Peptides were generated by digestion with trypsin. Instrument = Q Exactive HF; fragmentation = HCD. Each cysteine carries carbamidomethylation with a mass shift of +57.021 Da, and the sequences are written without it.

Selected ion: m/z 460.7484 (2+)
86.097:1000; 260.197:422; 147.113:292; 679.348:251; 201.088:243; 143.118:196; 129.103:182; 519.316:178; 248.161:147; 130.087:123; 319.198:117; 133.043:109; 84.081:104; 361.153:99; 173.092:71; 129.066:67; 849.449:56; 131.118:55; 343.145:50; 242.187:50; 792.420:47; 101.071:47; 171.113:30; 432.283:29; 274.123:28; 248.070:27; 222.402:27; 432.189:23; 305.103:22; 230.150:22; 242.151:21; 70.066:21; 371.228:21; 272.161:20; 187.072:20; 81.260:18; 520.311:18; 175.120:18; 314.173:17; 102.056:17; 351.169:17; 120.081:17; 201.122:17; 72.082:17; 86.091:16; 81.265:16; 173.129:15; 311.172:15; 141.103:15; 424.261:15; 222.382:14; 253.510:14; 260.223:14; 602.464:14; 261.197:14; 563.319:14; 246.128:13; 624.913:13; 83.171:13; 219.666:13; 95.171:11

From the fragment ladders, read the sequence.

The neutral mass is 919.482 Da for the 2+ precursor at m/z 460.7484.

y series, C-terminal residue first, counted from water plus a proton (19.018):
y1 147.113: +128.095 = K
y2 248.161: +101.048 = T
y3 319.198: +71.037 = A
y4 432.283: +113.085 = L/I
y5 519.316: +87.033 = S
y6 679.348: +160.032 = C(+57.02)
y8 849.449: +170.101 = a gap, perhaps A + V, or G + L/I
What is left from the last y ion to MH+: 71.04 = A

Reading the b ions from the N-terminus, with a proton (1.007) as the start:
b? 129.066: +128.059 = a gap, perhaps Q, or A + G
b? 242.151: +113.085 = L/I

Joining the ladders at b 129.066 and y 849.449: 57.02 = G

The match is AGLCSLATK (calculated mass 919.480 Da). Note that the steps do not separate L from I.

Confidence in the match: 0.99
Annotation: [(84.081, "K-NH3 immonium"), (86.097, "L/I immonium"), (101.071, "a2"), (129.066, "b2"), (129.103, "y1-H2O"), (130.087, "y1-NH3"), (133.043, "C(cam) immonium"), (143.118, "int GL-CO"), (147.113, "y1"), (171.113, "int GL"), (173.092, "int AT"), (173.129, "int SL-CO"), (201.122, "int SL"), (230.150, "y2-H2O"), (242.151, "b3"), (246.128, "int LC-CO"), (248.070, "int CS"), (248.161, "y2"), (272.161, "int SLA"), (274.123, "int LC"), (319.198, "y3"), (343.145, "int LCS-H2O"), (361.153, "int LCS"), (432.189, "int CSLA"), (432.283, "y4"), (519.316, "y5"), (679.348, "y6"), (849.449, "y8")]